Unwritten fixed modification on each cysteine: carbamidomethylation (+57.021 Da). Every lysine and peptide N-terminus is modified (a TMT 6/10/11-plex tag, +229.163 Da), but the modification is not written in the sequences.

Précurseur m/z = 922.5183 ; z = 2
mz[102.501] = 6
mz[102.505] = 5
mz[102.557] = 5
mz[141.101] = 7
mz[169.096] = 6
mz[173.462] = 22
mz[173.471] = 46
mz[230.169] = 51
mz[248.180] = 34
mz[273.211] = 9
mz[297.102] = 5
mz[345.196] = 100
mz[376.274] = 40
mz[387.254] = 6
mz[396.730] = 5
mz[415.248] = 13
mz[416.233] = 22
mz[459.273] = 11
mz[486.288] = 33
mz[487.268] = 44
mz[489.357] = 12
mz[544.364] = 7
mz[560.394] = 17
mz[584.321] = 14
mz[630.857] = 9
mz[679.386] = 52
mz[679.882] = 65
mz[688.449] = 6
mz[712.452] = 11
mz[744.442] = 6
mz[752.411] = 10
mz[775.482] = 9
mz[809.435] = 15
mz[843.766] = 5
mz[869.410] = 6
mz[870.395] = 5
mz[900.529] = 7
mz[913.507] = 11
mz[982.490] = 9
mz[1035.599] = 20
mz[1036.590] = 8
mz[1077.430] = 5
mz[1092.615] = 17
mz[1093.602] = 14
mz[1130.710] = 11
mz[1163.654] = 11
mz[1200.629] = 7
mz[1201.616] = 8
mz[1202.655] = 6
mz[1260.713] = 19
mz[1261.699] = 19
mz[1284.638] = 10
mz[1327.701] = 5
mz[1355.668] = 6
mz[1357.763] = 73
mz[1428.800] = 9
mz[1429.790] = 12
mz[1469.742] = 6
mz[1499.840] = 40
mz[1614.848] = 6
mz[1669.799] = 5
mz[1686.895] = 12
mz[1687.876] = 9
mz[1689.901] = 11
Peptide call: N(deam)AAPPAGPYSQAIK
Match confidence: firm, 99%
Monoisotopic mass: 1843.0245 Da | Mass error: -1.4 ppm | Matched intensity: 64% | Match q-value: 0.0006 | From protein: Uncharacterized protein (CTHT_0059590, G0SET0) | Species: Chaetomium thermophilum | Residues the ladder does not order: P8-Y9
Ions assigned: 141.101 is int(AP-CO) | 169.096 is int(AP) | 230.169 is tag ion | 345.196 is b1 | 376.274 is y1 | 416.233 is b2 | 459.273 is a3 | 487.268 is b3 | 489.357 is y2 | 560.394 is y3 | 584.321 is b4 | 630.857 is y10++ | 679.386 is y11++ | 679.882 is y11++ M+1 | 688.449 is y4 | 752.411 is b6 | 775.482 is y5 | 809.435 is b7 | 913.507 is parent-H2O++ | 1035.599 is y7 | 1092.615 is y8 | 1163.654 is y9 | 1260.713 is y10 | 1284.638 is b11 | 1355.668 is b12 | 1357.763 is y11 | 1428.800 is y12 | 1499.840 is y13

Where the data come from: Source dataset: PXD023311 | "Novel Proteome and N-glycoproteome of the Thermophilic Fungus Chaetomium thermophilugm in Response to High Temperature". The sample under study is from Thermochaetoides thermophila. The sample: strain: CGMCC 3.17990; material: mycelium; medium: CCM medium; time: 3 days growth; temperature: 30, 50 and 55 °C mixed in one TMT set; fraction: 2. Cleavage enzyme: trypsin. Acquisition details: instrument Q Exactive Plus, fragmentation HCD.